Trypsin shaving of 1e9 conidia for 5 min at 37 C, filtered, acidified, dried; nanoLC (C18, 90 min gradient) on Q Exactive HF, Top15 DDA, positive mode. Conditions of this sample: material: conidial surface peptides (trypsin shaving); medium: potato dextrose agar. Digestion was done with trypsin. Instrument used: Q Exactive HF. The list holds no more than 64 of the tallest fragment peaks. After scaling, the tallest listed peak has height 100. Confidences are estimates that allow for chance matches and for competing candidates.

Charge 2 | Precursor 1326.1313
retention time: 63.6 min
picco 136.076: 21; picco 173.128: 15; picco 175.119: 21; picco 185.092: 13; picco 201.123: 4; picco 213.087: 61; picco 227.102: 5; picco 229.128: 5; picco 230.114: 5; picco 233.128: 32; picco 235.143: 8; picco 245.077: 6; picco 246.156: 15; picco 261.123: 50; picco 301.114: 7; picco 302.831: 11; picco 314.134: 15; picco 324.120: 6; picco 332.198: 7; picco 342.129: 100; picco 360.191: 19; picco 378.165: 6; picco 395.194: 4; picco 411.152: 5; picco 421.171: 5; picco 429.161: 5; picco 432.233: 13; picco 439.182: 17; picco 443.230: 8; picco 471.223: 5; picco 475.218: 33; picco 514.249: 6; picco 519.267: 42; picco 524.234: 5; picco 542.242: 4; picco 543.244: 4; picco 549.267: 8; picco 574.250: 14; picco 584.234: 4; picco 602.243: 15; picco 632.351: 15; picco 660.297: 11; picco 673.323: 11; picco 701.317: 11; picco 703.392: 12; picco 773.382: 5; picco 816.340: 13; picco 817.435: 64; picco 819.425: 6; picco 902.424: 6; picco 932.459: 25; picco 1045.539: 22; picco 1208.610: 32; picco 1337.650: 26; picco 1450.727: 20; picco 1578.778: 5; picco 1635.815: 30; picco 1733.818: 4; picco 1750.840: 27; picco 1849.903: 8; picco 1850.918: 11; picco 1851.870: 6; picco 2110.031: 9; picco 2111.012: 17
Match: SLPDEPYVDGQLEYLDNAISWAR, 0.99
Molecular formula: C119H175N29O40; Theoretical neutral mass: 2650.2551 Da; Precursor error: -2.7 ppm; Intensity explained: 84%; Observed mass: 2650.248 Da
Explained peaks: 342.129 internal PDE, 817.435 y7, 213.087 internal PD, 261.123 internal PY, 519.267 y4, 475.218 internal PYVD, 233.128 internal PY-28, 1208.610 y10, 1635.815 y14, 1750.840 y15, 1337.650 y11, 932.459 y8, 1045.539 y9, 136.076 imm Y, 175.119 y1, 1450.727 y12, 360.191 internal PYV, 439.182 internal PDEP, 246.156 y2, 173.128 a2, 602.243 internal PDEPY, 632.351 y5, 185.092 internal PD-28, 432.233 y3, 703.392 y6, 1850.918 y16 isotope, 701.317 internal PDEPYV, 660.297 internal PYVDGQ, 2110.031 y18, 1849.903 y16, 301.114 internal DGQ, 245.077 internal DE, 514.249 a5, 378.165 internal YVD, 324.120 internal PDE-18, 524.234 b5-18, 227.102 internal EP, 229.128 y2-17, 1578.778 y13, 542.242 b5, 201.123 b2, 395.194 b4-18, 1733.818 y15-17